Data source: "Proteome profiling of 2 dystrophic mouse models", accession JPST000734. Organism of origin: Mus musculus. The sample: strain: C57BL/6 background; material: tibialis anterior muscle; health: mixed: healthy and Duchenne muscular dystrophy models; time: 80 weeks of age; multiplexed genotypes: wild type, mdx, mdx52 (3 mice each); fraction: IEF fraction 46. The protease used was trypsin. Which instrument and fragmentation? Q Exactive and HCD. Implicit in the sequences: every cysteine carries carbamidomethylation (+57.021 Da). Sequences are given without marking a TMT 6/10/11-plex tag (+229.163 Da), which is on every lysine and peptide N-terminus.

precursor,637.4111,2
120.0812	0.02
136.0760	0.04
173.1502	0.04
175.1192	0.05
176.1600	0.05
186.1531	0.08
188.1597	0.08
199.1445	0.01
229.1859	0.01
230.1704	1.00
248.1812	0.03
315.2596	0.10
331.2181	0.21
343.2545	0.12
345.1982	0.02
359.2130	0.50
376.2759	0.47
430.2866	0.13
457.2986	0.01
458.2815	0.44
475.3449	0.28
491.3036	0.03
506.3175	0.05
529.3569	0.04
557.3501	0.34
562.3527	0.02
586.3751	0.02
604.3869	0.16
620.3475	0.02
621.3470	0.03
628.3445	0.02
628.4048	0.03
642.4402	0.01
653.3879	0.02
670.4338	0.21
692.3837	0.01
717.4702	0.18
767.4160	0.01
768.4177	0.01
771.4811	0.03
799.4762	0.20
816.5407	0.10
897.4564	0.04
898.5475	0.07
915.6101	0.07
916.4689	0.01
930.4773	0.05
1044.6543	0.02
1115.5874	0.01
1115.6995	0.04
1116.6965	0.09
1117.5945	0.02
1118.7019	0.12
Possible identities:
1. EVVLEVK	99%
Molecular formula: C53[13C]8H106N10[15N]2O16; Error: +1.4 ppm; Matched intensity: 78%; Bonds covered: 6 of 6; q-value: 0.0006; From protein: Alpha-1-syntrophin (Snta1, Q61234); Residues: 155-161; Observed mass: 1272.808 Da; Residues whose order the peaks leave open: none
Peak labels: 199.1445 internal-VV, 230.1704 whole tag, 331.2181 a1, 359.2130 b1, 376.2759 y1, 430.2866 a2, 458.2815 b2, 475.3449 y2, 529.3569 a3, 557.3501 b3, 586.3751 y3-H2O, 604.3869 y3, 628.4048 precursor-H2O++, 642.4402 a4, 670.4338 b4, 717.4702 y4, 771.4811 a5, 799.4762 b5, 816.5407 y5, 898.5475 b6, 915.6101 y6